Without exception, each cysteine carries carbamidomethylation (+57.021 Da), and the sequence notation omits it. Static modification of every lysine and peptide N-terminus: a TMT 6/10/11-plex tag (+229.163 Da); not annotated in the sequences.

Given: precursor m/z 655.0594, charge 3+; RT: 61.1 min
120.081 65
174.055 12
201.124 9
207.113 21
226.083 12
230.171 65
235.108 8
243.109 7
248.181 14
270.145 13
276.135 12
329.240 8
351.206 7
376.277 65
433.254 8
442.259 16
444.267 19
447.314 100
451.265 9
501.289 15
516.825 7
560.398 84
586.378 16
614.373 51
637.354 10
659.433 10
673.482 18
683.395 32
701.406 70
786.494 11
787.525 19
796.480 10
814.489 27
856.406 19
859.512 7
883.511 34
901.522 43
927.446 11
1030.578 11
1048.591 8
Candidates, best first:
1) VDGISISFQNLLAK - 99%
Modifications: only the fixed ones; Chemical formula: C84[13C]8H153N19[15N]2O25; Theoretical neutral mass: 1962.1556 Da; Error: +0.4 ppm; Bonds covered: 13 of 13; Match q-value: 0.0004; From protein: AP-3 complex subunit delta-1 (Ap3d1, F7F0K5); Position in protein: 1125-1138; Protein's organism: Rattus norvegicus; Neutral mass: 1962.156 Da
Fragment matches: 120.081 (imm. F), 201.124 (IS internal), 207.113 (SF-CO internal), 230.171 (intact tag), 235.108 (SF internal), 243.109 (QN internal), 276.135 (FQ internal), 329.240 (b1), 376.277 (y1), 444.267 (b2), 447.314 (y2), 501.289 (b3), 560.398 (y3), 586.378 (a4), 614.373 (b4), 673.482 (y4), 683.395 (b5-H2O), 701.406 (b5), 786.494 (a6), 787.525 (y5), 796.480 (b6-H2O), 814.489 (b6), 883.511 (b7-H2O), 901.522 (b7), 1030.578 (b8-H2O), 1048.591 (b8)

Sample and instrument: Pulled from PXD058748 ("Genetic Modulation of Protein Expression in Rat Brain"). Species: Rattus norvegicus. The digesting enzyme was trypsin. How were the spectra acquired? On Orbitrap Fusion, using HCD.